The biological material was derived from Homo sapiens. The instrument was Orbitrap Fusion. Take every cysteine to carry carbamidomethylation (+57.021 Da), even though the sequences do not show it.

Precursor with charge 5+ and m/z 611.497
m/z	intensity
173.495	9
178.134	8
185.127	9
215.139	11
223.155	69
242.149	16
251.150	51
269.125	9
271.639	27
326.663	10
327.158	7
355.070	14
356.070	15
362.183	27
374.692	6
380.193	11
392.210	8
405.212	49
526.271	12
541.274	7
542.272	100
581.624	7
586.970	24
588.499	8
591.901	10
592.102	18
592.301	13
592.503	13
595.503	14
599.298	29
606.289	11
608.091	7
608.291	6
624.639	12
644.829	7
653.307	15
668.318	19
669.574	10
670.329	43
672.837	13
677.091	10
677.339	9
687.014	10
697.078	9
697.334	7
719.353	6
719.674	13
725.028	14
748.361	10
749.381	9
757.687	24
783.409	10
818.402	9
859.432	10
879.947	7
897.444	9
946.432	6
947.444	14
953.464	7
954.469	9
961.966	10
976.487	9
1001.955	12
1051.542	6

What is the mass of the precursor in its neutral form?
3052.449 Da [(m/z − 1.00728) × 5].

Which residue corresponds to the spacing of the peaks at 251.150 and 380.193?
Delta = 129.043; match: glutamate (E) (residue mass 129.043).

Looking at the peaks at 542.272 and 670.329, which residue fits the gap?
The gap is 128.057, which matches glutamine (Q), residue mass 128.059.

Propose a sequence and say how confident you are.
HIEPELAGR[+10.0083]DS[+79.9663]PIR[+10.0083]AEMPGNLQHYGR[+10.0083]
Match probability: 99%

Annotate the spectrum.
[(185.13, "y1"), (242.15, "y2"), (405.21, "y3"), (542.27, "y4"), (271.64, "y4²⁺"), (670.33, "y5"), (783.41, "y6"), (392.21, "y6²⁺"), (954.47, "y8"), (526.27, "y9²⁺"), (879.95, "y15²⁺"), (586.97, "y15³⁺"), (251.15, "b2"), (380.19, "b3"), (606.29, "b5"), (581.62, "b15³⁺"), (624.64, "b16³⁺"), (668.32, "b17³⁺"), (719.67, "b19³⁺"), (757.69, "b20³⁺"), (653.31, "y5-NH3"), (327.16, "y5-NH3²⁺"), (362.18, "b3-H2O"), (599.30, "b11-H3PO4²⁺"), (223.16, "a2"), (591.90, "precursor-H3PO4⁵⁺"), (608.09, "precursor-NH3⁵⁺"), (269.13, "int PGN"), (592.10, "precursor-H3PO4⁵⁺+i"), (592.30, "precursor-H3PO4⁵⁺+2i"), (592.50, "precursor-H3PO4⁵⁺+3i"), (608.29, "precursor-NH3⁵⁺+i")]